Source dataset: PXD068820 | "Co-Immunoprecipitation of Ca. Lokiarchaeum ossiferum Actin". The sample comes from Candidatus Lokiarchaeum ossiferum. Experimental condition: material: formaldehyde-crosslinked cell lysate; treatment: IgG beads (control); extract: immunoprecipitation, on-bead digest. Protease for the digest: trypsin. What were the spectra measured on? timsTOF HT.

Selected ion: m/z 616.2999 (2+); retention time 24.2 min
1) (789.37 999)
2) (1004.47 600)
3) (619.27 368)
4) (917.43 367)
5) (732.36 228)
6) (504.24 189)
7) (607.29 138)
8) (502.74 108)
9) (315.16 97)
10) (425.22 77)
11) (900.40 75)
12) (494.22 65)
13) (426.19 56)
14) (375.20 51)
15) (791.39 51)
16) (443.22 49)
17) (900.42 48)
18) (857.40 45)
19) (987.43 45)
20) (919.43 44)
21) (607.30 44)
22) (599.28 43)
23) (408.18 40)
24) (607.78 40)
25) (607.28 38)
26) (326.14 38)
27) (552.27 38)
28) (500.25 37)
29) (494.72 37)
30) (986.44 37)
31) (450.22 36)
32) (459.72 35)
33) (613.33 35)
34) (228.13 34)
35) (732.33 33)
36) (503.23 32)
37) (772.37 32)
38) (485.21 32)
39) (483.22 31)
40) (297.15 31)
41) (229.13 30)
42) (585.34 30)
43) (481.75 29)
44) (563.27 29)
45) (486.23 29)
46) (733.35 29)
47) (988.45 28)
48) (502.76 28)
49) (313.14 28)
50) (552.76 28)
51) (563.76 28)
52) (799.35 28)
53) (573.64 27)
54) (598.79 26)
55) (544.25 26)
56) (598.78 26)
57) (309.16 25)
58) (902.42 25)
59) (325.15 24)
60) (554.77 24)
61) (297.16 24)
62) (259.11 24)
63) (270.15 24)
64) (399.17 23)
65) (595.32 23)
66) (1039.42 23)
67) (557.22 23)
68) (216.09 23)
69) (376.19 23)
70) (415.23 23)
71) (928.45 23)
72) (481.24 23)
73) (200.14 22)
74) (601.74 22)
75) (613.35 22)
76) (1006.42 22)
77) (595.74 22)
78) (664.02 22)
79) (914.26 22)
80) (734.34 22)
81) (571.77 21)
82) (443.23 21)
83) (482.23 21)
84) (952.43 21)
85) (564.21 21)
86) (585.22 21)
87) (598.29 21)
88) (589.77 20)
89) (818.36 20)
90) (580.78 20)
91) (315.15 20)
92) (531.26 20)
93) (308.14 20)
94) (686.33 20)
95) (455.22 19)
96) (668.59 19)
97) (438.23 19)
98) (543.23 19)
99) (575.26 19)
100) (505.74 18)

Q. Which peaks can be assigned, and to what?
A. 200.14 -> a3 | 228.13 -> b3 | 297.16 -> b4-H2O | 315.16 -> b4 | 375.20 -> y3 | 415.23 -> a5 | 425.22 -> b5-H2O | 426.19 -> b5-NH3 | 443.23 -> b5 | 450.22 -> y8-H2O(2+) | 482.23 -> b6-H2O | 483.22 -> b6-NH3 | 486.23 -> y4-H2O | 494.22 -> y9-NH3(2+) | 500.25 -> b6 | 502.74 -> y9(2+) | 504.24 -> y4 | 552.27 -> y10(2+) | 571.77 -> y11-H2O(2+) | 580.78 -> y11(2+) | 585.34 -> a7 | 595.32 -> b7-H2O | 607.29 -> precursor-H2O(2+) | 607.78 -> precursor-NH3(2+) | 613.33 -> b7 | 619.27 -> y5 | 732.36 -> y6 | 789.37 -> y7 | 857.40 -> b9 | 900.40 -> y8-NH3 | 917.43 -> y8 | 986.44 -> y9-H2O | 987.43 -> y9-NH3 | 1004.47 -> y9

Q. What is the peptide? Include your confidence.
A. AGVSQGLDEAER
Confidence in the match: 99%

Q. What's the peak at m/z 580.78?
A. At m/z 580.78 the ion is y11(2+), which denotes the last 11 residues (GVSQGLDEAER), charge 2+.